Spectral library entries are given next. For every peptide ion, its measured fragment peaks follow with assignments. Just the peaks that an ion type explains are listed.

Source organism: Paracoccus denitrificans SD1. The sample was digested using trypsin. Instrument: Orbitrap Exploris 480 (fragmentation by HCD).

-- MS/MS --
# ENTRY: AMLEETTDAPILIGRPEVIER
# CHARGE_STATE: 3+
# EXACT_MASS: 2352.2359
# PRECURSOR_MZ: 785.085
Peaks
175.090 | 45.1 = a2; 175.119 | 15.8 = y1; 203.085 | 65.7 = b2; 215.139 | 20.2 = int. LE-CO;
217.137 | 6.7 = int. ML-CO; 243.134 | 32.7 = int. LE; 245.132 | 4.6 = int. ML; 259.091 | 7.0 = int. EE;
316.168 | 24.1 = b3; 372.176 | 11.4 = int. LEE; 445.211 | 8.4 = b4; 478.269 | 5.2 = y8^2+;
516.314 | 5.0 = y4; 696.421 | 42.3 = y12^2+; 731.940 | 94.5 = y13^2+; 742.413 | 5.8 = y6;
789.455 | 36.4 = y14^2+; 839.977 | 60.2 = y15^2+; 890.502 | 100.0 = y16^2+; 946.016 | 16.9 = y17-H2O^2+;
955.022 | 86.7 = y17^2+; 1010.544 | 17.9 = y18-H2O^2+; 1019.546 | 77.9 = y18^2+; 1076.086 | 36.3 = y19^2+
Est. probability: 0.99

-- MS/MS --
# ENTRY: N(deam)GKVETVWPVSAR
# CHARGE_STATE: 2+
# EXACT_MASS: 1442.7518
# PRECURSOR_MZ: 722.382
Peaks
175.119 | 9.1 = y1; 186.124 | 12.1 = int. GK; 187.107 | 5.9 = int. VS; 197.129 | 4.9 = int. PV;
283.140 | 30.2 = b3-H2O; 301.150 | 28.7 = b3; 333.187 | 6.5 = y3; 372.225 | 6.3 = a4;
382.208 | 17.3 = b4-H2O; 400.219 | 53.4 = b4; 612.295 | 6.5 = b6-H2O; 630.315 | 7.1 = b6;
636.360 | 7.4 = y11^2+; 664.869 | 10.3 = y12^2+; 711.370 | 7.4 = b7-H2O; 713.380 | 12.8 = prec-H2O^2+;
713.871 | 9.7 = prec-NH3^2+; 715.388 | 65.8 = y6; 729.380 | 12.2 = b7; 814.456 | 28.1 = y7;
915.503 | 56.2 = y8; 1026.538 | 6.0 = y9-H2O; 1044.546 | 100.0 = y9; 1143.615 | 62.0 = y10
Est. probability: 0.99

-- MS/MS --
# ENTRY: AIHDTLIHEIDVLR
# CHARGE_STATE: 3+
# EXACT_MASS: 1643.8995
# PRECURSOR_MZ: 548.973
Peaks
157.134 | 56.1 = a2; 175.119 | 23.9 = y1; 185.129 | 7.4 = b2; 251.149 | 8.2 = int. IH;
253.093 | 26.4 = int. HD; 267.109 | 8.1 = int. HE; 304.176 | 9.1 = b3-H2O; 322.186 | 16.2 = b3;
354.142 | 8.4 = int. HDT; 387.271 | 29.1 = y3; 441.246 | 58.0 = y7^2+; 451.249 | 10.0 = b8^2+;
467.224 | 16.4 = int. IHDT; 487.600 | 100.0 = y12^3+; 502.299 | 25.2 = y4; 515.770 | 8.9 = b9^2+;
538.264 | 16.7 = b5; 604.856 | 11.8 = y10^2+; 615.382 | 48.9 = y5; 633.332 | 10.0 = b6-H2O;
651.346 | 14.5 = b6; 662.366 | 26.5 = y11^2+; 730.895 | 38.9 = y12^2+; 744.424 | 73.0 = y6;
764.430 | 13.6 = b7; 881.483 | 47.7 = y7; 994.564 | 13.8 = y8
Est. probability: 0.99